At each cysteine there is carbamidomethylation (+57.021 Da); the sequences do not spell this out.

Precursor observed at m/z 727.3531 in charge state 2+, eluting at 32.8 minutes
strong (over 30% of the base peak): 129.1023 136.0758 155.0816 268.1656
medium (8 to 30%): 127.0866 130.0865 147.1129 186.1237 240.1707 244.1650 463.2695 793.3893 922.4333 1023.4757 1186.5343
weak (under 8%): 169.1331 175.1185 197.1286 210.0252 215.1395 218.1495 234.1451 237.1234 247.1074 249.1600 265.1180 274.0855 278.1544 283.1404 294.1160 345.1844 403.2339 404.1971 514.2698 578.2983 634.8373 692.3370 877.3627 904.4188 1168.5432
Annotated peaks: 127.0866 [a2]; 129.1023 [y1-H2O]; 130.0865 [y1-NH3]; 136.0758 [Y immonium]; 147.1129 [y1]; 155.0816 [b2]; 186.1237 [int GK]; 237.1234 [int YT-CO]; 240.1707 [a3]; 247.1074 [int YT-H2O]; 265.1180 [int YT]; 268.1656 [b3]; 278.1544 [y2]; 463.2695 [y4]; 514.2698 [b5-H2O]; 578.2983 [y5]; 692.3370 [y6]; 793.3893 [y7]; 904.4188 [y8-H2O]; 922.4333 [y8]; 1023.4757 [y9]; 1168.5432 [y10-H2O]; 1186.5343 [y10]
Proposed sequence: [Delta:H(2)C(2)]-AGLYTETNDGKMK (85%)
Modifications: an acetaldehyde adduct on the N-terminus | Monoisotopic mass: 1452.6919 Da | Precursor error: -0.2 ppm | Matched intensity: 84% | Bonds covered: 10 of 12 | Protein: Lipoprotein (TDE_2390, Q73JM7) | Organism: Treponema denticola | Observed mass: 1452.692 Da | Order not shown by the fragments: A1-G2, G10-K11

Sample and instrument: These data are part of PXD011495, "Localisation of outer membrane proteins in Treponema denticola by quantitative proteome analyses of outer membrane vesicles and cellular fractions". Sample source (organism): Treponema denticola ATCC 35405. Conditions of this sample: strain: ATCC 35405. The peptides result from digestion with trypsin. Acquired on Q Exactive.